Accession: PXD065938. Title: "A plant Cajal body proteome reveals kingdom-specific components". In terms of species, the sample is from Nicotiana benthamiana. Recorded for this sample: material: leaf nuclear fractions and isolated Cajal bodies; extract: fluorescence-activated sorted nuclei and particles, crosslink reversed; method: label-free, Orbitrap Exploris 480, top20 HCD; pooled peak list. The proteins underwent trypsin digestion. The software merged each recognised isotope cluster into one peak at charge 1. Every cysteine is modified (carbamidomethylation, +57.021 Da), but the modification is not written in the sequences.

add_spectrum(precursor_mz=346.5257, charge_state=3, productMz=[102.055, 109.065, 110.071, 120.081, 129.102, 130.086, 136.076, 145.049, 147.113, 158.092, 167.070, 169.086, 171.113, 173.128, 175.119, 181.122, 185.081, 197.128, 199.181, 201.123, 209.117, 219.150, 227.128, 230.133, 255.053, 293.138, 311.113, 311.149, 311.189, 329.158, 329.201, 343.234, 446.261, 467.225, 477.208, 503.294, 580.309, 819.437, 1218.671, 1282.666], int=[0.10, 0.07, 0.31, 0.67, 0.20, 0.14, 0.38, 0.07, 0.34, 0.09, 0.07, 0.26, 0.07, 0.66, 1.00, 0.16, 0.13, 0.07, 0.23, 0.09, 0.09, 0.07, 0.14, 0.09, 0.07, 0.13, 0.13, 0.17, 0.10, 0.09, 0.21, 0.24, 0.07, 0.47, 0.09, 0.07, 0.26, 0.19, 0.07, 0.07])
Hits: {"SLEEVHPVK": 0.90}
Chemical formula: C46H76N12O15; Explained intensity: 29%; Bond coverage: 3 of 8
Explained peaks:
* 147.11 = y1
* 343.23 = y3
* 201.12 = b2
* 129.10 = y1-18
* 130.09 = y1-17
* 819.44 = y7-18
* 173.13 = a2
* 102.06 = imm(E)
* 110.07 = imm(H)